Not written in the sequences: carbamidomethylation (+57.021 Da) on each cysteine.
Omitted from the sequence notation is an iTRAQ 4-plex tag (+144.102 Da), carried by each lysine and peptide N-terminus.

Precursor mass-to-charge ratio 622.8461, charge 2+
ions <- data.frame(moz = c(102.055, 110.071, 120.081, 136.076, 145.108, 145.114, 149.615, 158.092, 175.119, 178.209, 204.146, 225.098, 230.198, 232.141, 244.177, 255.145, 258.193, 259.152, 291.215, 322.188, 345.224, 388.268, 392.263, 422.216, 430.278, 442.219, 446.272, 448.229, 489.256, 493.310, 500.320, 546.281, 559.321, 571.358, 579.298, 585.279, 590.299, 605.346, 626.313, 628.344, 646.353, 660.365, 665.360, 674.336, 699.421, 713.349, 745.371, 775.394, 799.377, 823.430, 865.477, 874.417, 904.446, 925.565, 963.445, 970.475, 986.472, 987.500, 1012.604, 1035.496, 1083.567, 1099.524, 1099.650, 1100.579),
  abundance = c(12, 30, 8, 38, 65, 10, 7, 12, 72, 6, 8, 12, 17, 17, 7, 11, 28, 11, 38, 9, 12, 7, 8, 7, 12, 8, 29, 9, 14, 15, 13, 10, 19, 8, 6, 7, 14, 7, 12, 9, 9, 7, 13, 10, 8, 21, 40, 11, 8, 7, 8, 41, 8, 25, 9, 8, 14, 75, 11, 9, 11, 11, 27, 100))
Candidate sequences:
1) LLEAQSHFR [confident, 99%]
Modifications: only the fixed ones | Monoisotopic mass: 1243.6795 Da | Precursor error: -1.5 ppm | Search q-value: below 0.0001 | Source protein: Spectrin alpha chain, non-erythrocytic 1 (Sptan1, P16546) | Residues: 2079-2087 | Precursor neutral mass: 1243.678 Da | Order taken from the database: S6-H7
Annotated peaks: 102.055 immonium E, 110.071 immonium H, 120.081 immonium F, 145.108 tag ion, 158.092 y1-NH3, 175.119 y1, 230.198 a1, 258.193 b1, 322.188 y2, 442.219 y3-NH3, 500.320 b3, 546.281 y4, 571.358 b4, 674.336 y5, 699.421 b5, 745.371 y6, 874.417 y7, 970.475 y8-NH3, 987.500 y8

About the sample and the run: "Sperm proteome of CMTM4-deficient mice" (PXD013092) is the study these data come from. The sample under study is from Mus musculus. Recorded for this sample: material: sperm; itraq mix: Cmtm4 knockout and wild type. Protease for the digest: trypsin. Note that the instrument was Q Exactive.